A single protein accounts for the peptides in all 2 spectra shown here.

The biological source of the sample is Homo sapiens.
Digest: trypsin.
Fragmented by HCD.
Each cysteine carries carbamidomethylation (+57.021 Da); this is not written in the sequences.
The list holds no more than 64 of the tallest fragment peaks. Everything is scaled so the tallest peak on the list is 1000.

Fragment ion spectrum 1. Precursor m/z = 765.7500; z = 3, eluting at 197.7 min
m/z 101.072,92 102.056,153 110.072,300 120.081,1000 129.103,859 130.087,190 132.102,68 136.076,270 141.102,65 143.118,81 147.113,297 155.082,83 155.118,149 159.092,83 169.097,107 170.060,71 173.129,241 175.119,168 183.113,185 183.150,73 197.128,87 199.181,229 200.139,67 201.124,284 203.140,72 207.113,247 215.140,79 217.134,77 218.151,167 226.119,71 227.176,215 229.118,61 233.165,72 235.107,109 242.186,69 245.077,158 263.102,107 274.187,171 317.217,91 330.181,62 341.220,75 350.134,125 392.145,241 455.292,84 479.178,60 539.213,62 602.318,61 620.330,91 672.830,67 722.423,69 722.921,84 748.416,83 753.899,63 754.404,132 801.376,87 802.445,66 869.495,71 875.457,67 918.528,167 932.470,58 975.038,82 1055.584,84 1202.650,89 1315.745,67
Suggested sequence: ISFDEFIKIFHGLKSTDVAK (almost certain, 99%)
What each peak is: immonium E 102.056, immonium H 110.072, immonium F 120.081, y1-H2O 129.103, y1-NH3 130.087, y1 147.113, a2 173.129, b2-H2O 183.113, y2-H2O 200.139, b2 201.124, y2 218.151, y3 317.217, b3-H2O 330.181, int SFD 350.134, int FDE 392.145, int SFDE 479.178, int FDEF 539.213, y6-H2O 602.318, y6 620.330, y13^2 722.423, y13^2+i 722.921, y7 748.416, y9 918.528, y10 1055.584, y11 1202.650, y12 1315.745

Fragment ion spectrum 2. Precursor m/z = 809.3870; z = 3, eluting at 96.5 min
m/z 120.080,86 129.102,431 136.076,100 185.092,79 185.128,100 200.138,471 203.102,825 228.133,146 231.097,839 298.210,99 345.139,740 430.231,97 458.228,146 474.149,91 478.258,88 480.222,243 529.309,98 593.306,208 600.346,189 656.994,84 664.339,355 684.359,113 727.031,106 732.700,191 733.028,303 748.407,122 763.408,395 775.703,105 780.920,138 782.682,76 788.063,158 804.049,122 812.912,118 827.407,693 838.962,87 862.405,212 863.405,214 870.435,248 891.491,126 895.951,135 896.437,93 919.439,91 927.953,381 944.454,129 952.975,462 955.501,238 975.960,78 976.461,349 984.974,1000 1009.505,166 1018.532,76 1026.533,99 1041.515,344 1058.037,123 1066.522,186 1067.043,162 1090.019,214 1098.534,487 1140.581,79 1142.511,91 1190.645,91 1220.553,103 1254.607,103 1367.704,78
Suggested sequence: TENLNDDEKLNNAKYAISM[+15.9949]AR (highly likely, 90%)
What each peak is: immonium Y 136.076, int AI 185.128, int AK 200.138, a2 203.102, int NL 228.133, b2 231.097, b3 345.139, a4 430.231, b4 458.228, int NDDE 474.149, y8^2 478.258, y4 480.222, y5-CH4SO 529.309, y5 593.306, y6-CH4SO 600.346, y6 664.339, y12^2 684.359, y13^2 748.407, y7-CH4SO 763.408, y20^3 775.703, y7 827.407, y15^2 870.435, y16-CH4SO^2 895.951, y16-NH3^2 919.439, y16^2 927.953, y17-CH4SO^2 952.975, y8 955.501, y17-H2O^2 975.960, y17-NH3^2 976.461, y17^2 984.974, y9-NH3 1009.505, y9 1026.533, y18^2 1041.515, y19-NH3^2 1090.019, y19^2 1098.534, y10 1140.581, y12 1367.704

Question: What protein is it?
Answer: Plastin-2 (LCP1, P13796).

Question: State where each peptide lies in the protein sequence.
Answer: ISFDEFIKIFHGLKSTDVAK (69-88), TENLNDDEKLNNAKYAISMAR (571-591).

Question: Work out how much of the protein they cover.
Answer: Sequence coverage is 7% (41 of 627 residues).